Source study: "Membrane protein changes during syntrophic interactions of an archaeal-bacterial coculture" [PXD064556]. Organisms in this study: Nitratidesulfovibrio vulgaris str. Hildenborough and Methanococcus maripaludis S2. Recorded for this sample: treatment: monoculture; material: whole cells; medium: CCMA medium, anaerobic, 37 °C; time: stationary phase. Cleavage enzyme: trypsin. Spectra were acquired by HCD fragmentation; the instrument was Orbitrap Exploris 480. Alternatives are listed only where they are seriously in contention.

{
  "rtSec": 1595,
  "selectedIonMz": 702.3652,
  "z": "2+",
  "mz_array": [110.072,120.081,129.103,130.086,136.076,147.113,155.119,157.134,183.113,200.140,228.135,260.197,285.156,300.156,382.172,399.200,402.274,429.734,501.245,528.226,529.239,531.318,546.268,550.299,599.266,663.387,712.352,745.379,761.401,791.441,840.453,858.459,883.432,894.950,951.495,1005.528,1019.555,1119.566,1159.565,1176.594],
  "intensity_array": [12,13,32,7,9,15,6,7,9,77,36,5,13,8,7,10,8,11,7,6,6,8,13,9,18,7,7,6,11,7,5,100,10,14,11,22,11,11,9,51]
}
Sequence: NLGNFPTEEAAIK
Estimated probability: 99%
Modified residues: none
Elemental formula: C62H98N16O21
Monoisotopic mass: 1402.7092 Da
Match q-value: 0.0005
From protein: Conserved hypothetical archaeal protein (MMP1637, Q6LWR9)
Organism: Methanococcus maripaludis
Measured neutral mass: 1402.716 Da
Order not fixed by the main ion series: N1-L2, T7-E8
Peak annotations:
120.081  imm F
129.103  y1-H2O
130.086  y1-NH3
147.113  y1
200.140  a2
228.135  b2
260.197  y2
285.156  b3
382.172  b4-NH3
399.200  b4
402.274  y4
429.734  y8++
529.239  b5-NH3
531.318  y5
546.268  b5
599.266  internal PTEEAA
761.401  y7
840.453  y8-H2O
858.459  y8
1005.528  y9
1119.566  y10
1159.565  y11-NH3
1176.594  y11